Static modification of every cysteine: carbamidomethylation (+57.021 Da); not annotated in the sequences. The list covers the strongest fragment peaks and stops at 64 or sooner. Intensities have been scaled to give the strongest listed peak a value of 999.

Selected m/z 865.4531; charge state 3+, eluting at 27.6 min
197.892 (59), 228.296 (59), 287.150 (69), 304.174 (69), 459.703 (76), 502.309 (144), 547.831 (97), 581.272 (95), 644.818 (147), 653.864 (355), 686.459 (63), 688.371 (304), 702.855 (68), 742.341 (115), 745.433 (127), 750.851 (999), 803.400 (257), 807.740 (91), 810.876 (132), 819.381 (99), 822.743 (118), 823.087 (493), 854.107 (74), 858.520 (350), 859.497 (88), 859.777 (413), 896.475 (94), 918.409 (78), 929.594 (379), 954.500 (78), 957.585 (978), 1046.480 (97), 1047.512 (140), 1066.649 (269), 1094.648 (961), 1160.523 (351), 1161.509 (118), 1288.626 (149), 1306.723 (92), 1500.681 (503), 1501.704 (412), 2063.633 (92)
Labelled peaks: y4 = 502.309; y6 = 688.371; y7 = 803.400; y9 = 1046.480; y10 = 1160.523; y11 = 1288.626; y11^2+ = 644.818; y13 = 1500.681; y13^2+ = 750.851; y14^2+ = 819.381; b2 = 304.174; b6 = 745.433; b7 = 858.520; b8 = 957.585; b9 = 1094.648; b9^2+ = 547.831; b11 = 1306.723; b11^2+ = 653.864; b15^2+ = 896.475; y13-NH3^2+ = 742.341; y14-NH3^2+ = 810.876; b2-NH3 = 287.150; a8 = 929.594; a9 = 1066.649; parent-NH3^3+ = 859.777
Call: FRQLSILVHPDKNQDDADRAQK (near certain)
Mods: none; Formula: C111H180N36O36; Theoretical neutral mass: 2593.3361 Da; Precursor mass error: +0.5 ppm; Intensity explained: 77%; Bonds covered: 11 of 21; Protein: DnaJ homolog subfamily C member 8 (DNAJC8, O75937); Location: 77-98; Species: Homo sapiens; Stretches of unproven order: F1-R2, Q3-I6, P10-D11, Q14-D15, A17-D18, R19-K22

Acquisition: The biological source of the sample is Homo sapiens. Experimental condition: clinical group: rheumatoid arthritis; material: CD14+ monocytes; method: LC-MS/MS Q Exactive. The protease here was trypsin. Spectra were acquired by HCD fragmentation.